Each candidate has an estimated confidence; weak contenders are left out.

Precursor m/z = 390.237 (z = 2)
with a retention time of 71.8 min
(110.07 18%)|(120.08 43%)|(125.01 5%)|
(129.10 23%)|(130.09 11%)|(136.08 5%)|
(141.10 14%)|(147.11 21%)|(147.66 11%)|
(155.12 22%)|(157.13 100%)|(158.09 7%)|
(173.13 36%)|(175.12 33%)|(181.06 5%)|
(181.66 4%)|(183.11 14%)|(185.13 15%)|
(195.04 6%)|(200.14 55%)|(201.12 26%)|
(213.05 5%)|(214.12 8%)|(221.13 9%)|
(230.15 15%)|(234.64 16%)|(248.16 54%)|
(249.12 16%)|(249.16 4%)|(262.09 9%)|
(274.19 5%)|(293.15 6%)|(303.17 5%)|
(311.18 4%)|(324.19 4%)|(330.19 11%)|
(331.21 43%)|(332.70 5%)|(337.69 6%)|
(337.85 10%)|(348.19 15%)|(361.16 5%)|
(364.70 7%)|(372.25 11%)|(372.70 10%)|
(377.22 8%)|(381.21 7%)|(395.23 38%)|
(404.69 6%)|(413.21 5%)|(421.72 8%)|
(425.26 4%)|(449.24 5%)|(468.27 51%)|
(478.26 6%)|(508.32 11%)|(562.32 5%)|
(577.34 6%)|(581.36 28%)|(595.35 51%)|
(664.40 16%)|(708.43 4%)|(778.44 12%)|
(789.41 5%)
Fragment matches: 147.11 = y1 +K, 248.16 = y2 +T, 395.23 = y3 +F, 508.32 = y4 +L, 595.35 = y5 +S, 708.43 = y6 +L, 185.13 = b2 +AL, 129.10 = y1-H2O, 130.09 = y1-NH3, 230.15 = y2-H2O, 377.22 = y3-H2O, 577.34 = y5-H2O, 157.13 = a2, 348.19 = internal-SLF, 449.24 = internal-SLFT, 120.08 = immonium F
Leading candidate: ALSLFTK
Posterior probability: 0.99
Calculated mass: 778.4589 Da
Intensity explained: 41%
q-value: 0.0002
Protein: Alpha-keto-acid decarboxylase (kdc, P9WG37)
Residues: 203-209
Species: Mycobacterium tuberculosis
Measured neutral mass: 778.459 Da
Order taken from the database: none

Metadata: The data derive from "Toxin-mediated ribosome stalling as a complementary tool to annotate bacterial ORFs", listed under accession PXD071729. Sample origin: Mycobacterium tuberculosis H37Rv. Enzymatic digestion was performed using trypsin. Which instrument? Orbitrap Eclipse.